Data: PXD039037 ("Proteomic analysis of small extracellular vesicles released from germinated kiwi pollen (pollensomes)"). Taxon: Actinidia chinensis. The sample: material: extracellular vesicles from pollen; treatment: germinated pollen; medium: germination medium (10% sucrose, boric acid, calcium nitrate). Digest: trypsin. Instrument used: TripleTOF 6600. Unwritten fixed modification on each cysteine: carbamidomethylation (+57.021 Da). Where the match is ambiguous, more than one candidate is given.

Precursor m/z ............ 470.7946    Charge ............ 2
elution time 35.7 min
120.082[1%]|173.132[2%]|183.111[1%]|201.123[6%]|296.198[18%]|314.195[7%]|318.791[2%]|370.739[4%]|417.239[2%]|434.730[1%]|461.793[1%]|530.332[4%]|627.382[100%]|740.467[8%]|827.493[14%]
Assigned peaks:
627.382 y5
296.198 b3-H2O
827.493 y7
740.467 y6
314.195 y5++
201.123 b2
370.739 y6++
530.332 y4
173.132 a2
417.239 y3
461.793 precursor-H2O++
183.111 b2-H2O
Sequence: ISIPILER
Estimated confidence: 0.99
Also possible: none
PTMs: none | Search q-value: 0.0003